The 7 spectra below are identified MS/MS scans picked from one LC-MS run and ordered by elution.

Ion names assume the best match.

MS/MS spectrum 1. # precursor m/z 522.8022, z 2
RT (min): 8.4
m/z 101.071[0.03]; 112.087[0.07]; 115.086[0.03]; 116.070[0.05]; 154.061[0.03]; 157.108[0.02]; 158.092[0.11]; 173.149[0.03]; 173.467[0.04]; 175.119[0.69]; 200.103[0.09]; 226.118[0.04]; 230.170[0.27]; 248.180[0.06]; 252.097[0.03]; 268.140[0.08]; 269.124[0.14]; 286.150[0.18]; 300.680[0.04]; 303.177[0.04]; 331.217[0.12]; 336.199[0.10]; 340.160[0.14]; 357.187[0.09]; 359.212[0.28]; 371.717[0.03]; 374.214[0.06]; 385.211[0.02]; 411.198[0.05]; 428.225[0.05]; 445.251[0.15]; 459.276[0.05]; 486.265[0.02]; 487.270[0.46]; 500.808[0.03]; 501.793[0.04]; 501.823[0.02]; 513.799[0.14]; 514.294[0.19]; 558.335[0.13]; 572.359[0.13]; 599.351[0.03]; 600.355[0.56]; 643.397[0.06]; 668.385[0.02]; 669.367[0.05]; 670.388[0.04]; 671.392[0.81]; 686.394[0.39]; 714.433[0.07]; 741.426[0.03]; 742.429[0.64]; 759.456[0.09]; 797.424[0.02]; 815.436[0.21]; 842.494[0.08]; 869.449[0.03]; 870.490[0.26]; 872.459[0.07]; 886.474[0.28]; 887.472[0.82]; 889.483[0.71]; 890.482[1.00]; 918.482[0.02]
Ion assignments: [(175.119, "y1 +R"), (303.177, "y2 +Q"), (374.214, "y3 +A"), (445.251, "y4 +A"), (558.335, "y5 +I"), (686.394, "y6 +Q"), (359.212, "b1 +(+229.16)-E"), (487.270, "b2 +Q"), (600.355, "b3 +I"), (671.392, "b4 +A"), (742.429, "b5 +A"), (870.490, "b6 +Q"), (157.108, "y1-H2O"), (158.092, "y1-NH3"), (286.150, "y2-NH3"), (357.187, "y3-NH3"), (428.225, "y4-NH3"), (669.367, "y6-NH3"), (331.217, "a1"), (459.276, "a2"), (572.359, "a3"), (643.397, "a4"), (714.433, "a5"), (842.494, "a6"), (513.799, "parent-H2O++"), (514.294, "parent-NH3++"), (200.103, "int AQ"), (101.071, "Imm-Q"), (112.087, "Imm-R-NH3"), (230.170, "intact tag")]
Best hit: (+229.16)-EQIAAQR [99%]
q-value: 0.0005 | Species: Chaetomium thermophilum

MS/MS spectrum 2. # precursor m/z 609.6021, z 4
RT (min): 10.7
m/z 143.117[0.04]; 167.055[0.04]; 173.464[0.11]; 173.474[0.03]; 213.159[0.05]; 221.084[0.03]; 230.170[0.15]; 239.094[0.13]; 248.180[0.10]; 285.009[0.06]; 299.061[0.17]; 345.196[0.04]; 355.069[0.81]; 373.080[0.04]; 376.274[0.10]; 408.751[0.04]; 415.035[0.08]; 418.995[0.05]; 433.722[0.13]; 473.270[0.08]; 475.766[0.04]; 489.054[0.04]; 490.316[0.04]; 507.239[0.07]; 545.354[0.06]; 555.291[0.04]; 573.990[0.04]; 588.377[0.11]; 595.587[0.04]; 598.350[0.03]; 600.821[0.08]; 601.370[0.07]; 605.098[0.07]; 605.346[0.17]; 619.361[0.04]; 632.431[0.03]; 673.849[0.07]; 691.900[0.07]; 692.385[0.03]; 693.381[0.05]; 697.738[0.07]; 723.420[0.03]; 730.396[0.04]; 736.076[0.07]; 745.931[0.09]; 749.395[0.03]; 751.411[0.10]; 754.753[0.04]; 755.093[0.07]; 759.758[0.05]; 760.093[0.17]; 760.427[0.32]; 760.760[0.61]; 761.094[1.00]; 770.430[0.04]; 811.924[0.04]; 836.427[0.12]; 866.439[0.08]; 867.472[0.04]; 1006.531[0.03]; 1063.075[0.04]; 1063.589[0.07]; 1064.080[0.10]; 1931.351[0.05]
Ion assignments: [(376.274, "y1 +K(+229.16)"), (490.316, "y2 +N"), (619.361, "y3 +E"), (545.354, "y5++ +IK(+229.16)"), (745.931, "y10++"), (867.472, "y12++ +NE"), (697.738, "y13+++ +K(+229.16)"), (345.196, "b1 +(+229.16)-D"), (408.751, "b3++ +K(+229.16)N"), (473.270, "b4++ +E"), (673.849, "b9++"), (730.396, "b10++ +I"), (600.821, "b8-NH3++"), (605.098, "parent-H2O++++"), (605.346, "parent-NH3++++"), (230.170, "intact tag")]
Best hit: (+229.16)-DK(+229.16)NEGGSAEIK(+229.16)ENK(+229.16) [99%]
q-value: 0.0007 | Species: Chaetomium thermophilum

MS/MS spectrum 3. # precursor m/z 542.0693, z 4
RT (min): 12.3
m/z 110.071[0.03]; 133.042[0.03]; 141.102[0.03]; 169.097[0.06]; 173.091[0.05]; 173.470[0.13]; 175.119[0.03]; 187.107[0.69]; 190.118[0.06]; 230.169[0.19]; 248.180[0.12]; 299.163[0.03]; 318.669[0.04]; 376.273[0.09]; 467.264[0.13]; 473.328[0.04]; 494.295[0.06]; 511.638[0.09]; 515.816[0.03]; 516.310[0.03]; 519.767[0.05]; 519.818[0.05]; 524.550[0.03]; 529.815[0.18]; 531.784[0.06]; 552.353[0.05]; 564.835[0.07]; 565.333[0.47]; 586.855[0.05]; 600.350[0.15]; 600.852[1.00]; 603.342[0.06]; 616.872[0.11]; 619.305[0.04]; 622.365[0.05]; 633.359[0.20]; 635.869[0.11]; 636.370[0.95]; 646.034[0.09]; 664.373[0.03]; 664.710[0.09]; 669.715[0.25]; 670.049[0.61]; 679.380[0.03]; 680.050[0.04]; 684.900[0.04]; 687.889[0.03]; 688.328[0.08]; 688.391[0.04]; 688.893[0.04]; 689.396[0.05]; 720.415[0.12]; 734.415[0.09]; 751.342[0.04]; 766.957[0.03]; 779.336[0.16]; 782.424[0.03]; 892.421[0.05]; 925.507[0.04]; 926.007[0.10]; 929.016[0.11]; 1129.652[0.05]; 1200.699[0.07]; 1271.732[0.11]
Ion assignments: [(376.273, "y1 +K(+229.16)"), (633.359, "y3 +PC(+57.02)"), (552.353, "y5++ +LK(+229.16)"), (616.872, "y6++ +E"), (622.365, "y9+++ +K(+229.16)C(+57.02)D"), (467.264, "b4++"), (531.784, "b5++ +E"), (766.957, "b7++ +LK(+229.16)"), (511.638, "b7+++"), (133.042, "Imm-C(cam)"), (230.169, "intact tag")]
Best hit: (+229.16)-AK(+229.16)C(+57.02)DELK(+229.16)PC(+57.02)K(+229.16) [90%]
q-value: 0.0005 | Species: Chaetomium thermophilum

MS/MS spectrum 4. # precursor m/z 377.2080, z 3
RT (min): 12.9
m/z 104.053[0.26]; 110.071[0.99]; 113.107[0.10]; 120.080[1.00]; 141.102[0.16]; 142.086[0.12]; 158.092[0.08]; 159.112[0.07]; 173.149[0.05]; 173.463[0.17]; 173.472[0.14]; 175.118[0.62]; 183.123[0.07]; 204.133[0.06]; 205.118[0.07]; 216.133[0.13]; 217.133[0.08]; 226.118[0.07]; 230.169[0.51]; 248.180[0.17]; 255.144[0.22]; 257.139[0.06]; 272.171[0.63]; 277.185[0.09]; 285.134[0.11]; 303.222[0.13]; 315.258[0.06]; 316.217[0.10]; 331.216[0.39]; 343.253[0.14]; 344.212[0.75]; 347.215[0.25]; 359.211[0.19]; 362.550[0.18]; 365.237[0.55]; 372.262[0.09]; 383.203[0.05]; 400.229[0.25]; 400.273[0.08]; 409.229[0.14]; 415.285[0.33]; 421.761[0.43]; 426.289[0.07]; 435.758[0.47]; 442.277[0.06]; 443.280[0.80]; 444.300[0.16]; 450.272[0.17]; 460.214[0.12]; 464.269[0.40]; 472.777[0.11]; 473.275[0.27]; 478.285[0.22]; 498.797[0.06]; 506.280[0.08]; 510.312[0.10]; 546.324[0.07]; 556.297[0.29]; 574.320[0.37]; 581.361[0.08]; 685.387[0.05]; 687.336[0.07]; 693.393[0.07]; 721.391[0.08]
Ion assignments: [(175.118, "y1 +R"), (272.171, "y2 +P"), (409.229, "y3 +H"), (205.118, "y3++"), (556.297, "y4 +F"), (687.336, "y5 +M"), (344.212, "b1 +(+229.16)-N"), (443.280, "b2 +V"), (574.320, "b3 +M"), (721.391, "b4 +F"), (158.092, "y1-NH3"), (255.144, "y2-NH3"), (316.217, "a1"), (415.285, "a2"), (546.324, "a3"), (693.393, "a4"), (257.139, "int FH-CO"), (285.134, "int FH"), (104.053, "Imm-M"), (110.071, "Imm-H"), (120.080, "Imm-F"), (230.169, "intact tag")]
Best hit: (+229.16)-NVMFHPR [99%]
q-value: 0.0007 | Species: Chaetomium thermophilum

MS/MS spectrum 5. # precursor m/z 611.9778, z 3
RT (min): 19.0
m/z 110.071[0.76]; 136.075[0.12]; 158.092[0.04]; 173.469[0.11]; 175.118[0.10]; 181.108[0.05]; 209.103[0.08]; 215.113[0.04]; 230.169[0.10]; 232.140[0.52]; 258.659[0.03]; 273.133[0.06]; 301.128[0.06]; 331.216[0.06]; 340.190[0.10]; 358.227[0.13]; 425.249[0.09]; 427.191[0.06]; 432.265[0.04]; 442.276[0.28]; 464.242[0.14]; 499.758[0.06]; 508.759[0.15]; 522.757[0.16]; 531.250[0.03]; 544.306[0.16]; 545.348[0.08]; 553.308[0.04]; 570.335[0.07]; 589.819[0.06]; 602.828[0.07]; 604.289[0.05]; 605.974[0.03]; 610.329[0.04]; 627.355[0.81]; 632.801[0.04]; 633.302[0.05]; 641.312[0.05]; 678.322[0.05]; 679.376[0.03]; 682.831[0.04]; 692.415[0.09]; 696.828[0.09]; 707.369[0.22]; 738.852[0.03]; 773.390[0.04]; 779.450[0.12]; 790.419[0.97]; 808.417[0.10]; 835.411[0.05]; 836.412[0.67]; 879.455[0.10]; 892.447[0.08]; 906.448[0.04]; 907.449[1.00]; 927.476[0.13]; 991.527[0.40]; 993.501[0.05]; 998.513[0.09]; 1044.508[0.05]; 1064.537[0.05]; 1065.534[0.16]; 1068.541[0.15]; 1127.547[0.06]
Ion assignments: [(175.118, "y1 +R"), (232.140, "y2 +G"), (442.276, "y4 +PL"), (570.335, "y5 +Q"), (627.355, "y6 +G"), (790.419, "y7 +Y"), (927.476, "y8 +H"), (464.242, "y8++"), (998.513, "y9 +A"), (499.758, "y9++"), (1127.547, "y10 +E"), (738.852, "y12++ +WY"), (358.227, "b1 +(+229.16)-Q"), (544.306, "b2 +W"), (707.369, "b3 +Y"), (836.412, "b4 +E"), (907.449, "b5 +A"), (1044.508, "b6 +H"), (522.757, "b6++"), (604.289, "b7++ +Y"), (632.801, "b8++ +G"), (696.828, "b9++ +Q"), (158.092, "y1-NH3"), (215.113, "y2-NH3"), (425.249, "y4-NH3"), (553.308, "y5-NH3"), (610.329, "y6-NH3"), (773.390, "y7-NH3"), (679.376, "a3"), (808.417, "a4"), (879.455, "a5"), (605.974, "parent-H2O+++"), (181.108, "int AH-CO"), (209.103, "int AH"), (273.133, "int HY-CO"), (301.128, "int HY"), (110.071, "Imm-H"), (136.075, "Imm-Y"), (230.169, "intact tag"), (633.302, "b8++ iso1")]
Best hit: (+229.16)-QWYEAHYGQPLGR [99%]
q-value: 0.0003 | Species: Chaetomium thermophilum
Apparently also in the isolation window: (+229.16)-TTIFSPDGR (2+, m/z 611.83): b2 432.265, y5 531.250, b3 545.348, y6 678.322, b4 692.415, b5 779.450, y8 892.447, b7 991.527

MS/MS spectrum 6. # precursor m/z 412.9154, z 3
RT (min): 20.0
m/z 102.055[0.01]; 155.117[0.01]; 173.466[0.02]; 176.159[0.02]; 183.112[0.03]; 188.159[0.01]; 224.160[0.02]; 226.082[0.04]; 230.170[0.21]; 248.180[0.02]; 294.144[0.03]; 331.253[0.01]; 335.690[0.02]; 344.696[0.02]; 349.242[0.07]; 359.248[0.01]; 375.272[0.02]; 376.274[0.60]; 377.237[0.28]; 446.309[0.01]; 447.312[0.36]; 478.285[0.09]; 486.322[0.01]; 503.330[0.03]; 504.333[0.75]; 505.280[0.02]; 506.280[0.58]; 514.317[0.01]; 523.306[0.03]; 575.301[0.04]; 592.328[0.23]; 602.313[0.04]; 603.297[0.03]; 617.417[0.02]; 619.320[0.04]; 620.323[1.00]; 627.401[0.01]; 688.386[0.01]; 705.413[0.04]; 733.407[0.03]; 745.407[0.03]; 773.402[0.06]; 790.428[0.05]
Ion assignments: [(376.274, "y1 +K(+229.16)"), (447.312, "y2 +A"), (224.160, "y2++"), (504.333, "y3 +G"), (617.417, "y4 +L"), (377.237, "b1 +(+229.16)-F"), (506.280, "b2 +E"), (620.323, "b3 +N"), (733.407, "b4 +L"), (790.428, "b5 +G"), (359.248, "y1-NH3"), (486.322, "y3-H2O"), (602.313, "b3-H2O"), (603.297, "b3-NH3"), (773.402, "b5-NH3"), (349.242, "a1"), (478.285, "a2"), (592.328, "a3"), (705.413, "a4"), (102.055, "Imm-E"), (230.170, "intact tag")]
Best hit: (+229.16)-FENLGAK(+229.16) [99%]
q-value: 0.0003 | Species: Chaetomium thermophilum

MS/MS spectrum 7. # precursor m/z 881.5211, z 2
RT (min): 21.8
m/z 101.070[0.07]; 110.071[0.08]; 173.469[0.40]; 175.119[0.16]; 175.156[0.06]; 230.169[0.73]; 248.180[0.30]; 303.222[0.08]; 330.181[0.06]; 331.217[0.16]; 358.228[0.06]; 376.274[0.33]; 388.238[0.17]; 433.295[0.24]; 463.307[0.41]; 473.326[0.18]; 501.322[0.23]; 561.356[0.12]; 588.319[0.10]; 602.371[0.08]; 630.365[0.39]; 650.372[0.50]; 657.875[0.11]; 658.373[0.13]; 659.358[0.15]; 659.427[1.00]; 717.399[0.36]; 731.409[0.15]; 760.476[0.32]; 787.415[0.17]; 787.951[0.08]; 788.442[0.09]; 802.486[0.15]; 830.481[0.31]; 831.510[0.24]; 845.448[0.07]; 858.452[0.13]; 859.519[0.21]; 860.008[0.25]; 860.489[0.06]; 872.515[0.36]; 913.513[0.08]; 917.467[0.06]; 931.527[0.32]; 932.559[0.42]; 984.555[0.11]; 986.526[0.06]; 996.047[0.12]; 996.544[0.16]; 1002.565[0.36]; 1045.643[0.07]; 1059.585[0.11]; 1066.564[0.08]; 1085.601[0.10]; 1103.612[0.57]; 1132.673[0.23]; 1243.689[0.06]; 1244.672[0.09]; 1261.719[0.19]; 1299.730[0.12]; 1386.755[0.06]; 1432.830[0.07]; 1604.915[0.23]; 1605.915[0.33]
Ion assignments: [(376.274, "y1 +K(+229.16)"), (463.307, "y2 +S"), (659.427, "y4 +PV"), (760.476, "y5 +T"), (831.510, "y6 +A"), (932.559, "y7 +T"), (1045.643, "y8 +L"), (1132.673, "y9 +S"), (1261.719, "y10 +E"), (331.217, "b1 +(+229.16)-T"), (388.238, "b2 +G"), (501.322, "b3 +I"), (630.365, "b4 +E"), (717.399, "b5 +S"), (830.481, "b6 +L"), (931.527, "b7 +T"), (1002.565, "b8 +A"), (1103.612, "b9 +T"), (1299.730, "b11 +PV"), (1386.755, "b12 +S"), (913.513, "b7-H2O"), (984.555, "b8-H2O"), (1085.601, "b9-H2O"), (303.222, "a1"), (473.326, "a3"), (602.371, "a4"), (802.486, "a6"), (872.515, "parent-H2O++"), (230.169, "intact tag")]
Best hit: (+229.16)-TGIESLTATPVSK(+229.16) [99%]
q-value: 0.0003 | Species: Chaetomium thermophilum

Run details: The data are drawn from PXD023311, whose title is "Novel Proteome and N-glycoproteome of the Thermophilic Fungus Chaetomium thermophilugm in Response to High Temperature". Organism: Thermochaetoides thermophila. Sample details: strain: CGMCC 3.17990; material: mycelium; medium: CCM medium; time: 3 days growth; temperature: 30, 50 and 55 °C mixed in one TMT set; fraction: 11. Digestion enzyme: trypsin. Run on Q Exactive Plus, fragmented with HCD.